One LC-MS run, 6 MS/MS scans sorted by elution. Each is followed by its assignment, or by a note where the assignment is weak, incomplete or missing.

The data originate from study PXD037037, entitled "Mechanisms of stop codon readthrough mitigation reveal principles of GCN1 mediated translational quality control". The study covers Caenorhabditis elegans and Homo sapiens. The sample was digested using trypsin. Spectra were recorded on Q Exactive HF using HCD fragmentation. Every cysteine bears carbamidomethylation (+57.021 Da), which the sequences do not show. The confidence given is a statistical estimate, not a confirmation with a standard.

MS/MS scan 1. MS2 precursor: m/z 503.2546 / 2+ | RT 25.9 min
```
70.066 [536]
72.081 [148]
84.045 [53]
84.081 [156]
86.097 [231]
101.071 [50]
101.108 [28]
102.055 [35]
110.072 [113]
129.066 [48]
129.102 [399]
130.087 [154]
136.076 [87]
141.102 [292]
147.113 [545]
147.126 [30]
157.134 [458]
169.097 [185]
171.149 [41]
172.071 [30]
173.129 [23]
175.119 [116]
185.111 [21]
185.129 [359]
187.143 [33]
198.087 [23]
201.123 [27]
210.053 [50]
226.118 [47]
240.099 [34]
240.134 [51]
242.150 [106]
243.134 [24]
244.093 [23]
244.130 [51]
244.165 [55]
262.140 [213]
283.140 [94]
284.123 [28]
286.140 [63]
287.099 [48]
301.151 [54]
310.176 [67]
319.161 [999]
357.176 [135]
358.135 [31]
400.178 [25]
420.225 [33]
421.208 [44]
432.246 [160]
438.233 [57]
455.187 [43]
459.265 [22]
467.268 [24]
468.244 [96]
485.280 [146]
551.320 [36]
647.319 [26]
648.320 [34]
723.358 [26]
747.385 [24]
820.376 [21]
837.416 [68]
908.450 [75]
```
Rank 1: PANGDIQYK - 99%
Monoisotopic mass: 1004.4927 Da
Explained intensity: 48%
Stretches of unproven order: G4-D5
Peaks accounted for: y1 (147.113) | y2 (310.176) | y3 (438.233) | y4 (551.320) | y6 (723.358) | y7 (837.416) | y8 (908.450) | b2 (169.097) | b3 (283.140) | b5 (455.187) | y1-H2O (129.102) | y1-NH3 (130.087) | y3-H2O (420.225) | y3-NH3 (421.208) | y7-NH3 (820.376) | a2 (141.102) | int GDI (286.140) | int NGD (287.099) | int DIQ (357.176) | int ANGD (358.135) | Imm-P (70.066) | Imm-Q-NH3 (84.045) | Imm-K-NH3 (84.081) | Imm-L/I (86.097) | Imm-Q (101.071) | Imm-K (101.108) | Imm-Y (136.076)

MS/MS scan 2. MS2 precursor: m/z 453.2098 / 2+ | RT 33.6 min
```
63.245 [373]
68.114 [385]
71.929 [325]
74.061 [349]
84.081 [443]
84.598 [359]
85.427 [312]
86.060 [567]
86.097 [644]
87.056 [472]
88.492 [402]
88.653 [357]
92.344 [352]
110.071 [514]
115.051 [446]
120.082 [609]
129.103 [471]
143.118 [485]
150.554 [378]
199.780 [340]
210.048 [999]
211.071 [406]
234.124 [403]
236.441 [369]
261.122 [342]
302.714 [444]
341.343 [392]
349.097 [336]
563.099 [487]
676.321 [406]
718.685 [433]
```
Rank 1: NGGGCRQR as its M+1 isotope - 25%; alternatively N[+0.9840]GGGCRQR - 15%
Peaks accounted for, taking the likeliest candidate: y5 (676.321) | a1 (87.056)

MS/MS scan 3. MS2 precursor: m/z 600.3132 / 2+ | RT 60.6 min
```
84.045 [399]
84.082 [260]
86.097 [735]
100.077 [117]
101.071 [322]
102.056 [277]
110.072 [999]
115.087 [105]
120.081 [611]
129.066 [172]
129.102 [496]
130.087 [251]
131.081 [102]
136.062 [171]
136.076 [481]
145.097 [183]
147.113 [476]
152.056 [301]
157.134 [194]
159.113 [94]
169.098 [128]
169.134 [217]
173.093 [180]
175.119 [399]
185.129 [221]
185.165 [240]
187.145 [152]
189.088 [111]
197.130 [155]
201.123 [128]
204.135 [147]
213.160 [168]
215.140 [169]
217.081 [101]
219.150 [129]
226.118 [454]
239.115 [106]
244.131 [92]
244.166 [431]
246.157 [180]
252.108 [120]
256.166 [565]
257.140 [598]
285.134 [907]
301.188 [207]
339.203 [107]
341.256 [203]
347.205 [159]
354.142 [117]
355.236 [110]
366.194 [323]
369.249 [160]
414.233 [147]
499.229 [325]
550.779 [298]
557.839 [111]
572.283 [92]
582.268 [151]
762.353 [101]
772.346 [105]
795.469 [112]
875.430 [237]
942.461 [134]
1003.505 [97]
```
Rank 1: VPQLVEEEEK - 80%
Peaks accounted for: y1 (147.113) | y6 (762.353) | y7 (875.430) | y8 (1003.505) | y9++ (550.779) | b2 (197.130) | y1-H2O (129.102) | y1-NH3 (130.087) | a2 (169.134) | Imm-E-H2O (84.045) | Imm-K-NH3 (84.082) | Imm-L/I (86.097) | Imm-Q (101.071) | Imm-E (102.056)

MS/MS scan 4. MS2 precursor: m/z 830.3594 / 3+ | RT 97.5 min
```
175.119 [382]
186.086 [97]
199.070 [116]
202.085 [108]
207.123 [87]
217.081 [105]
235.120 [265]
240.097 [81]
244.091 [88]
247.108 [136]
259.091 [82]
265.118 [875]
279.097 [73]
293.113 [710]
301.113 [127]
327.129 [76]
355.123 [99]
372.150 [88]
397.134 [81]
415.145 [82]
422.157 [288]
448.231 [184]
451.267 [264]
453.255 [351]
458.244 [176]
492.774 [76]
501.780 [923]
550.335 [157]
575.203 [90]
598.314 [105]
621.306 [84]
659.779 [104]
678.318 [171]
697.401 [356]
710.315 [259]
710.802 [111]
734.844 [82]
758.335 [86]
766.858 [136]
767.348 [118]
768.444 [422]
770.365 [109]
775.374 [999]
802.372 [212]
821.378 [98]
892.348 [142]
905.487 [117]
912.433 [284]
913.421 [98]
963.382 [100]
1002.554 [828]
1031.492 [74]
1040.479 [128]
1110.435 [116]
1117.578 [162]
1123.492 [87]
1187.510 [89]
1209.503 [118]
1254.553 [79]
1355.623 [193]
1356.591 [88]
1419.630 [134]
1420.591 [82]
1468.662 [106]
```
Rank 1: YEEYDNAALTMM[+15.9949]QHPTESWR as its M+1 isotope - 80%; alternatively YEEYDNAALTM[+15.9949]MQHPTESWR as its M+1 isotope - 15%
Peaks accounted for, taking the likeliest candidate: y1 (175.119) | y3 (448.231) | y5 (678.318) | y6 (775.374) | y7 (912.433) | y8 (1040.479) | y9 (1187.510) | y10++ (659.779) | y11 (1419.630) | y11++ (710.315) | y12++ (766.858) | y13++ (802.372) | b2 (293.113) | b3 (422.157) | y6-NH3 (758.335) | y11-CH4SO (1355.623) | a2 (265.118) | int DNA (301.113) | int DNAA (372.150)

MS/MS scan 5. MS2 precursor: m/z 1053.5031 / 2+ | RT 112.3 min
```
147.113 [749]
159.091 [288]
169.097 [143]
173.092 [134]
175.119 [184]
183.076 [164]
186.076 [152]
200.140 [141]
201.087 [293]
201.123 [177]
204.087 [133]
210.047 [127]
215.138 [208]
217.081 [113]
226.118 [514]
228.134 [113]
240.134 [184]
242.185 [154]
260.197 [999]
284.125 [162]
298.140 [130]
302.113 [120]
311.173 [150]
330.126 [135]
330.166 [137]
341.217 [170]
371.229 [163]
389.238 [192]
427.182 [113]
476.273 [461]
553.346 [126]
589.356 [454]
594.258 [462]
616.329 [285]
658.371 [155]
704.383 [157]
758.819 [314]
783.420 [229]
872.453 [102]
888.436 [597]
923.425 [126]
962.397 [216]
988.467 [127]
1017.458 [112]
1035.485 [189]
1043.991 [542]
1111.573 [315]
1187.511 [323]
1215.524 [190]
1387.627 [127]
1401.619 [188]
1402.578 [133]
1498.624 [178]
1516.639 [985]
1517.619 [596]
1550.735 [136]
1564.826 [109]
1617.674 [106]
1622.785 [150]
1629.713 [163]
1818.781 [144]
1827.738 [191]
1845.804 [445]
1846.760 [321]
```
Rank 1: EAEPQPRDEYWDLSELK as its M+1 isotope - 99%
Monoisotopic mass: 2103.9749 Da
Explained intensity: 61%
Stretches of unproven order: P6-D8, E9-Y10
Peaks accounted for: y1 (147.113) | y2 (260.197) | y3 (389.238) | y4 (476.273) | y5 (589.356) | y6 (704.383) | y12 (1550.735) | y14++ (888.436) | y16++ (988.467) | b2 (201.087) | b3 (330.126) | b4 (427.182) | b8 (923.425) | b10 (1215.524) | b11 (1401.619) | b12 (1516.639) | b12++ (758.819) | b13 (1629.713) | b15 (1845.804) | y2-H2O (242.185) | y3-H2O (371.229) | y7-H2O (872.453) | b2-H2O (183.076) | b12-H2O (1498.624) | a2 (173.092) | precursor-H2O++ (1043.991) | int LS (201.123) | int SE (217.081) | int PQ (226.118) | int AEP (298.140) | int WD (302.113) | int LSE (330.166) | Imm-W (159.091)

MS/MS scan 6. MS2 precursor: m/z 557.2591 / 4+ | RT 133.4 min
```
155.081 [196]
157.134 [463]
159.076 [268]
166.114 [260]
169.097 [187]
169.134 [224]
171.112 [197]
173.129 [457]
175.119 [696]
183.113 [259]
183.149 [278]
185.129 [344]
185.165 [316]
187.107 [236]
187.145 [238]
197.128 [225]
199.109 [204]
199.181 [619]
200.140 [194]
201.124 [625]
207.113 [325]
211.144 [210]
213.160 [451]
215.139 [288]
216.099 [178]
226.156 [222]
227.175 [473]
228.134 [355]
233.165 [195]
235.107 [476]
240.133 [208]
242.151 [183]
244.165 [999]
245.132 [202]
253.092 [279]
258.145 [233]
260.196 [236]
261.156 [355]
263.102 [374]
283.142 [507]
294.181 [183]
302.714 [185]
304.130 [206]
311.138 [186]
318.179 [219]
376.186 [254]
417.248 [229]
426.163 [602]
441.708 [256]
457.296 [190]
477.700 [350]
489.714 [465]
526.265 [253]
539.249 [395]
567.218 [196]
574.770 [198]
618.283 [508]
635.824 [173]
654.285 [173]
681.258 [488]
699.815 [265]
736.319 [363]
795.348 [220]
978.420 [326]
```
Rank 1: YFDFLAAYSAVN[+0.9840]QGHCHPK - 45%; alternatively YFDFLAAYSAVNQ[+0.9840]GHCHPK - 15%
Peaks accounted for, taking the likeliest candidate: y2 (244.165) | y8 (978.420) | y8++ (489.714) | y9++ (539.249) | y10++ (574.770) | y11++ (618.283) | y12++ (699.815) | b2 (311.138) | b3 (426.163) | y2-H2O (226.156) | a2 (283.142) | int SAV-H2O (240.133) | int SAV (258.145) | int DFL (376.186)